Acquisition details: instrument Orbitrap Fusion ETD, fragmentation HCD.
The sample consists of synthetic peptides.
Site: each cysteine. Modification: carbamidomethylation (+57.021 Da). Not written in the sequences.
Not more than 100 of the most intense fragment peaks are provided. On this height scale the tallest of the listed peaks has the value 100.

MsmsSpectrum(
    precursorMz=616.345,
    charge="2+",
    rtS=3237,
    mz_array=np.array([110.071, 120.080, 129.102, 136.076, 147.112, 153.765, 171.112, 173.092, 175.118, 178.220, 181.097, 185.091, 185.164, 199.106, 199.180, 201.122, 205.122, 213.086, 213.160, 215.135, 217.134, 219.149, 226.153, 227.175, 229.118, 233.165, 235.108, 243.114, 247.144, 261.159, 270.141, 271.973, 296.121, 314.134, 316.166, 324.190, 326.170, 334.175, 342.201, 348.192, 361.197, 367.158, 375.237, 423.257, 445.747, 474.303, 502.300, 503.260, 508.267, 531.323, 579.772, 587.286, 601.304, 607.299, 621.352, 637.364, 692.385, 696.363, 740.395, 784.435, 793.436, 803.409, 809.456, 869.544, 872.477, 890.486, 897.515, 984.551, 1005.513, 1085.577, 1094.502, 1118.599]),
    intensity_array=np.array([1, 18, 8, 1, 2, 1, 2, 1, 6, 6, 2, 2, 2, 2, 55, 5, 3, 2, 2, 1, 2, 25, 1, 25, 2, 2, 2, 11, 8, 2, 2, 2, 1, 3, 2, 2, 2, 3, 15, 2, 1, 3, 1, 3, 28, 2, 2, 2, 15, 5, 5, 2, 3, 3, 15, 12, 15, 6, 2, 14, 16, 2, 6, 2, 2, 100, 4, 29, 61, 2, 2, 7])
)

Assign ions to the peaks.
{"175.12": "y1 +R", "361.20": "y2 +W", "508.27": "y3 +F", "621.35": "y4 +I", "692.39": "y5 +A", "793.44": "y6 +T", "890.49": "y7 +P", "445.75": "y7(2+)", "1005.51": "y8 +D", "503.26": "y8(2+)", "1118.60": "y9 +L", "227.18": "b2 +LL", "342.20": "b3 +D", "872.48": "y7-H2O", "324.19": "b3-H2O", "199.18": "a2", "171.11": "int. PT-CO", "173.09": "int. TA", "181.10": "int. PT-H2O", "185.09": "int. DP-CO", "199.11": "int. PT", "201.12": "int. LD-CO", "213.09": "int. DP", "229.12": "int. LD", "233.17": "int. IF-CO", "261.16": "int. IF", "270.14": "int. PTA", "296.12": "int. DPT-H2O", "314.13": "int. DPT", "326.17": "int. LDP", "120.08": "imm(F)"}

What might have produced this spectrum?
LLDPTAIFWR - secure, 99%